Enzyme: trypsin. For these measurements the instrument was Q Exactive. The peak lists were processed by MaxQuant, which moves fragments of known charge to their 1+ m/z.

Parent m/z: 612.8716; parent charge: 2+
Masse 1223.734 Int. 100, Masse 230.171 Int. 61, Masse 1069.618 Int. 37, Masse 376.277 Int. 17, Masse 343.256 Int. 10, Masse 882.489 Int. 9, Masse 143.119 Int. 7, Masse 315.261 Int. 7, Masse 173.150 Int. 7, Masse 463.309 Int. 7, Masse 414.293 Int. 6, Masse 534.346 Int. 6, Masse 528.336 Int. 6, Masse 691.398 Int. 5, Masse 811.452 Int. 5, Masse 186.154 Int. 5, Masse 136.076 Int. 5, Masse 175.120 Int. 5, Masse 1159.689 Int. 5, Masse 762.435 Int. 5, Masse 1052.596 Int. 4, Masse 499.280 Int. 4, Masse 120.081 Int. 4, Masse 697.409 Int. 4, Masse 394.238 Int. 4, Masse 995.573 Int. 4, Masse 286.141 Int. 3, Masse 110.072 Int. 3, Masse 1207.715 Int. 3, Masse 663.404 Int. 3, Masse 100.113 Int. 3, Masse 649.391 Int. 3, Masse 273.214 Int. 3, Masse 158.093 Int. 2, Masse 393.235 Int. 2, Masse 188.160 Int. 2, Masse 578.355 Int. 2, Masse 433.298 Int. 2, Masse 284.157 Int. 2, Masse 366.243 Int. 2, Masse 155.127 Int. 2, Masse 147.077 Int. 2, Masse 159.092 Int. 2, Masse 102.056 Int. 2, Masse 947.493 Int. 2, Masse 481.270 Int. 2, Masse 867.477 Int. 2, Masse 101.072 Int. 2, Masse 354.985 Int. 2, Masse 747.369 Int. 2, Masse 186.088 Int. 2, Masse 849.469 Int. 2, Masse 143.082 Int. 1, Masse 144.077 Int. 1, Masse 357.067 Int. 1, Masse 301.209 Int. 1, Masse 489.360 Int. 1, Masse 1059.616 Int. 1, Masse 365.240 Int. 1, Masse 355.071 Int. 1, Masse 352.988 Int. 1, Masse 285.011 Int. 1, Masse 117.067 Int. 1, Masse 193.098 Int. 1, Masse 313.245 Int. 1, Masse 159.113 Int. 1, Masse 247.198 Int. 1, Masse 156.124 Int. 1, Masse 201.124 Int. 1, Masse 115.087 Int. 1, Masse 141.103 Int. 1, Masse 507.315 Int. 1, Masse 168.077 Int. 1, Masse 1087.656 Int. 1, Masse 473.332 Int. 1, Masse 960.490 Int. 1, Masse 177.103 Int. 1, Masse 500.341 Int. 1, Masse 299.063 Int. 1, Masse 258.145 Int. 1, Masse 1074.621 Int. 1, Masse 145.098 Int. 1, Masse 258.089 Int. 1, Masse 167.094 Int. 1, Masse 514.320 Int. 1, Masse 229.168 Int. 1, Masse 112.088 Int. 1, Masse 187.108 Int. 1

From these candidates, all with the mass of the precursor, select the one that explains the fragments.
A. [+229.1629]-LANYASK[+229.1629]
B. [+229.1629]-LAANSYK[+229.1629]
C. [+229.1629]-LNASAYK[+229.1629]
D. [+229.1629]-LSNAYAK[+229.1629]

A, that is, [+229.1629]-LANYASK[+229.1629]. Matched b and y ions: 12 for A, 6 for B, 6 for C and 4 for D.

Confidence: very high
Ion assignments:
136.076,immonium Y
230.171,cleaved tag
315.261,a1
343.256,b1
376.277,y1
414.293,b2
463.309,y2
500.341,a3
528.336,b3
534.346,y3
663.404,a4
691.398,b4
697.409,y4
762.435,b5
811.452,y5
849.469,b6
882.489,y6